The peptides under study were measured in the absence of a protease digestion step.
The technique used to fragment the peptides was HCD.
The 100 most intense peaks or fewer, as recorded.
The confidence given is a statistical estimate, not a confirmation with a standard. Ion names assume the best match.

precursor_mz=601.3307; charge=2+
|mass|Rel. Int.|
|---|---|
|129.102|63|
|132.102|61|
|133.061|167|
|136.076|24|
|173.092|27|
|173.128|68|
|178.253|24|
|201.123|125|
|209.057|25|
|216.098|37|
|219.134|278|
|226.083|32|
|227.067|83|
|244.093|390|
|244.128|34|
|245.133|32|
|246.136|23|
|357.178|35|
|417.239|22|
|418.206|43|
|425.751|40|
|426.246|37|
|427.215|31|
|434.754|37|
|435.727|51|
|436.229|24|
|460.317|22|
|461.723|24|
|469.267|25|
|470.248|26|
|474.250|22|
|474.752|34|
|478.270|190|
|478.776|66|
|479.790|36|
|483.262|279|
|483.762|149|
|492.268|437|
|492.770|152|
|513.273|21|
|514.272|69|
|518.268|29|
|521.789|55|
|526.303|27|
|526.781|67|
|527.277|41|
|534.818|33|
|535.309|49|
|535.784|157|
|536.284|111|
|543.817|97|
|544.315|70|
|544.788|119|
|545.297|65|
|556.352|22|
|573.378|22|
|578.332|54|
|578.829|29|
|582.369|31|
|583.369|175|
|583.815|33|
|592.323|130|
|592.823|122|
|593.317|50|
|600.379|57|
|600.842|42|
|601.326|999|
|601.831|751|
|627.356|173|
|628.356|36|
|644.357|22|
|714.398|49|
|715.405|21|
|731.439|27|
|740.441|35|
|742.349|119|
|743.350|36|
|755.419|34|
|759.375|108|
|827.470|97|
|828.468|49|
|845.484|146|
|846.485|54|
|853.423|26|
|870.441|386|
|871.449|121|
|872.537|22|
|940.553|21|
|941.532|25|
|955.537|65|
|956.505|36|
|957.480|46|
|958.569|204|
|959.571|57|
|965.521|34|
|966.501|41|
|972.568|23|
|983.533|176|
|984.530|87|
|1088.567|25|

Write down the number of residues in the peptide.
The peptide is 10 residues long.

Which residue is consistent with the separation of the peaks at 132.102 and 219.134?
The spacing of 87.032 matches serine (S), whose residue mass is 87.032.

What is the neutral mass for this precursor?
A neutral mass of 1200.647 Da follows from (m/z − 1.00728) × 2.

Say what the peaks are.
- y1, 132.10
- y2, 219.13
- y4, 460.32
- y6, 731.44
- y7, 845.48
- y8, 958.57
- y8²⁺, 479.79
- y9²⁺, 543.82
- b2, 244.09
- b3, 357.18
- b6, 742.35
- b7, 870.44
- b7²⁺, 435.73
- b8, 983.53
- b8²⁺, 492.27
- b9²⁺, 535.78
- y2-H2O, 201.12
- y7-H2O, 827.47
- y8-H2O, 940.55
- y9-H2O²⁺, 534.82
- y9-NH3²⁺, 535.31
- b2-H2O, 226.08
- b2-NH3, 227.07
- b7-NH3, 853.42
- b7-NH3²⁺, 427.22
- b8-H2O, 965.52
- b8-NH3, 966.50
- b8-H2O²⁺, 483.26
- b9-H2O²⁺, 526.78
- a2, 216.10
- a8, 955.54
- parent-H2O²⁺, 592.32
- int. DK, 244.13
- int. NRDK, 514.27
- b7²⁺ iso1, 436.23
- b8-H2O²⁺ iso1, 483.76
- b8²⁺ iso1, 492.77
- b9-H2O²⁺ iso1, 527.28
- b9²⁺ iso1, 536.28
- y9²⁺ iso1, 544.32
- parent-H2O²⁺ iso1, 592.82
- b6 iso1, 743.35
- y7-H2O iso1, 828.47
- y7 iso1, 846.49
- b7 iso1, 871.45
- y8 iso1, 959.57
- b8 iso1, 984.53

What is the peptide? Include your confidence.
DQLNRDKLSL
Conf.: 99%

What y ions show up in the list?
y1, y2, y4, y6, y7, y8 and y9.

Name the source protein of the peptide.
Centriolin (CNTRL, Q7Z7A1), residues 1839 to 1848.

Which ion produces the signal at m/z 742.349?
The ion b6 gives the peak at m/z 742.349; it corresponds to the first 6 residues (DQLNRD), charge 1+.